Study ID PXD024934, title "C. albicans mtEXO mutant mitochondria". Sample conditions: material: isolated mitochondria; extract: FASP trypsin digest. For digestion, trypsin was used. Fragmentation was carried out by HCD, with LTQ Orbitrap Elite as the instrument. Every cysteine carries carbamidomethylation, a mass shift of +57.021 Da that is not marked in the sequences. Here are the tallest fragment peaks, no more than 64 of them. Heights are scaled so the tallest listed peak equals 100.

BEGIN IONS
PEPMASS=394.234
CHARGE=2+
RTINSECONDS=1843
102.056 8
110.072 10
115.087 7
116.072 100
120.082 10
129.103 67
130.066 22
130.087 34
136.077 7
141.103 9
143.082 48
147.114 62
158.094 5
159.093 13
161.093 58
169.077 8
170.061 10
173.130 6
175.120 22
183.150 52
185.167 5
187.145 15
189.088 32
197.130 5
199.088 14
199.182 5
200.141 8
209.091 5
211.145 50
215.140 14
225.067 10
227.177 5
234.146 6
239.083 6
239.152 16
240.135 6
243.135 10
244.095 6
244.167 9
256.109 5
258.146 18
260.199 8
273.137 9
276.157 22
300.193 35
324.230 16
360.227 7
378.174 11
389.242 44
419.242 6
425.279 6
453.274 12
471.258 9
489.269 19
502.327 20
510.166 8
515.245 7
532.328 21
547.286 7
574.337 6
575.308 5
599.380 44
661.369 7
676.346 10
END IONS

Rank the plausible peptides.
* STPILEK (99%)

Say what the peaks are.
y1 147.114, y2 276.157, y3 389.242, y4 502.327, y5 599.380, y5++ 300.193, b2 189.088, y1-H2O 129.103, y1-NH3 130.087, a2 161.093, a3 258.146, int(PIL) 324.230, int(TPIL) 425.279, int(PILE) 453.274, Imm-E 102.056